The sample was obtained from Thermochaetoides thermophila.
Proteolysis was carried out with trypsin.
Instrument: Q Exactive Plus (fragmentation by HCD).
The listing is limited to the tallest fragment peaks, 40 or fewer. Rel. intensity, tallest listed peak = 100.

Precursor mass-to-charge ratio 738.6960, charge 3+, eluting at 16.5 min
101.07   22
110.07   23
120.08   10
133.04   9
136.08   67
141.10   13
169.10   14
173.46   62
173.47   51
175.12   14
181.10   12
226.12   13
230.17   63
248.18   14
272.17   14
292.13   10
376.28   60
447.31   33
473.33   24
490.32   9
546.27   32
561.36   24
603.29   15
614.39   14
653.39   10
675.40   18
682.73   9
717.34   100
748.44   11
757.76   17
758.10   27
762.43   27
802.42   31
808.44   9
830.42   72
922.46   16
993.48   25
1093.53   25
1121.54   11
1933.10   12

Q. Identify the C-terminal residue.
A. The residue is lysine (K).

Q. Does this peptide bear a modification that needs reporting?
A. Yes, specifically a TMT 6/10/11-plex tag on the N-terminus, deamidation on N4, carbamidomethylation on C12 and a TMT 6/10/11-plex tag on K17.

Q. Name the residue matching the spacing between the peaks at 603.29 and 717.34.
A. The peaks are 114.05 apart, matching asparagine (N) with residue mass 114.04.

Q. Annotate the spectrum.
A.
mz,ion
717.34,b6
830.42,b7
136.08,Imm-Y
230.17,tag ion
376.28,y1
447.31,y2
546.27,b4
802.42,a7
762.43,y5
1093.53,y8
993.48,b8
561.36,y3
101.07,Imm-Q
675.40,y4
922.46,y6
603.29,b5
1121.54,b9
292.13,int(YQ)
133.04,Imm-C(cam)

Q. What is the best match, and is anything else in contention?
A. (tmt)-SGGN(deam)GNIYQGNC(cam)SNNAK(tmt) (probable)

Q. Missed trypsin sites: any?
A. Missed sites: 0.

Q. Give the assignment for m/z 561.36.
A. The peak at m/z 561.36 belongs to y3, i.e. the last 3 residues (NAK), charge 1+.

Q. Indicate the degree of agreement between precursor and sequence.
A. Since the calculated m/z is 738.6918, the error works out to +5.6 ppm.

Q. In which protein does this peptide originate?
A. Hydrophobin (CTHT_0019460, G0S330, Chaetomium thermophilum), residues 35 to 51.